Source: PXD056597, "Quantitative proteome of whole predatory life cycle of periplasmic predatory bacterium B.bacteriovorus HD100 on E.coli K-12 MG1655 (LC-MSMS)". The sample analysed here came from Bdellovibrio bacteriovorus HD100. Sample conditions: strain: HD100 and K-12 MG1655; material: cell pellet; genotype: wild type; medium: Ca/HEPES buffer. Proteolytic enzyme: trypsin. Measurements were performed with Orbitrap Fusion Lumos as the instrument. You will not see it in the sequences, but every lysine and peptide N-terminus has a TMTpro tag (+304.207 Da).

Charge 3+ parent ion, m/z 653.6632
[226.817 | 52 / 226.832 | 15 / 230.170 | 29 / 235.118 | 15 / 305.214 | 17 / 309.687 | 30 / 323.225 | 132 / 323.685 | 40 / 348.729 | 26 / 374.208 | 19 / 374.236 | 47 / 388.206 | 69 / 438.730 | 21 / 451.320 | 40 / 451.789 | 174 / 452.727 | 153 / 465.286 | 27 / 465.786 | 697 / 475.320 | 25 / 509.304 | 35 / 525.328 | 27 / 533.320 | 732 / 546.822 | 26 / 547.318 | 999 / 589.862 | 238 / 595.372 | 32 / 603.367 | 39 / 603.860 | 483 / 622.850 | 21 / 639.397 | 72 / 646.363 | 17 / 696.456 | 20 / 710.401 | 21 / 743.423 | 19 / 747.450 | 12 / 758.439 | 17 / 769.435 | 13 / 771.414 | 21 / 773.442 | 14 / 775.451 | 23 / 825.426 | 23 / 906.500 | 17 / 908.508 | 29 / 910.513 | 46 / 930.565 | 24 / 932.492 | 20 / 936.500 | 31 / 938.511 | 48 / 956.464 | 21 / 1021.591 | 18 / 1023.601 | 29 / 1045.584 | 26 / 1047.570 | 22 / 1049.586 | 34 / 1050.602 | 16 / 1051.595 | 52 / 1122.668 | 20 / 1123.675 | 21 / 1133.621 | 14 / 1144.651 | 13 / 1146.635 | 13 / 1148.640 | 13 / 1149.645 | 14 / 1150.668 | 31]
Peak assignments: 451.320: y1; 595.372: y3; 710.401: y4; 825.426: y5; 956.464: y6; 509.304: b2; 646.363: b3; 323.685: b3^2; 388.206: b4^2; 452.727: b5^2; 305.214: whole tag
Proposed peptide: FGHEEVMDDGSK
Confidence: good
Modifications: only the fixed ones | Molecular formula: C72[13C]14H133N17[15N]4O28S | Calculated mass: 1957.9701 Da | Mass error: -1.2 ppm | Share of listed intensity explained: 9% | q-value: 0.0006 | Taxon: Bdellovibrio bacteriovorus